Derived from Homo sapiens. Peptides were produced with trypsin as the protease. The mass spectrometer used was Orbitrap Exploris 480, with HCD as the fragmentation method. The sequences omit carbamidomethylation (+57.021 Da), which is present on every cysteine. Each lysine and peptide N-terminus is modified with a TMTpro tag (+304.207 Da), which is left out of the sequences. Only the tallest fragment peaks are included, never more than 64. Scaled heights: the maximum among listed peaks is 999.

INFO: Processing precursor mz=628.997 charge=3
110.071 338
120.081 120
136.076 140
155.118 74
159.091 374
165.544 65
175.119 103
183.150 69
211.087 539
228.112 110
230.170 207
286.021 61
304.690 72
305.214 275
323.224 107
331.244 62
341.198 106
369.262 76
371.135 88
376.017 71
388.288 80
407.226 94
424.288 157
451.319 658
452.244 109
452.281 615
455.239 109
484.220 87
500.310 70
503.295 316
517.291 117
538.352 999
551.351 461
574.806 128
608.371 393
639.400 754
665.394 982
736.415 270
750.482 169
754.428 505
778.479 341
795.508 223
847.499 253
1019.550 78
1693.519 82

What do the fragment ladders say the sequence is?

The precursor's neutral mass is 1883.969 Da, given m/z 628.997 and charge 3+.

The y series is read from the C-terminus and starts from water plus a proton (19.018):
y1 451.319: +432.301 = K(+304.21)
y2 538.352: +87.033 = S
y3 639.400: +101.048 = T
y4 754.428: +115.028 = D
Last y ion to MH+: 1130.55 = residues left unassigned

b series from the N-terminal end, starting value H+ (1.007):
b1 452.281: +451.274 = F with the terminal +304.21
b2 551.351: +99.070 = V
b3 608.371: +57.020 = G
b4 665.394: +57.023 = G
b5 778.479: +113.085 = L/I

From b 778.479, y 754.428 and the neutral mass: 353.08 = residues left unassigned

Partial sequence: FVGGL[353.08 Da]DTSK. Read L as L or I.

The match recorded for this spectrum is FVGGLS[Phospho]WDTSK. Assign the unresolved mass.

The gap of 353.08 is S[Phospho]W, calculated 353.078.
Calculated mass 1883.968 Da; observed 1883.969 Da.

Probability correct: 99%
Peak identities:
* 451.319 = y1
* 538.352 = y2
* 639.400 = y3
* 754.428 = y4
* 452.281 = b1
* 551.351 = b2
* 608.371 = b3
* 665.394 = b4
* 778.479 = b5
* 736.415 = y4-H2O
* 847.499 = b6-H3PO4
* 424.288 = a1
* 750.482 = a5
* 120.081 = Imm-F
* 159.091 = Imm-W
* 305.214 = whole tag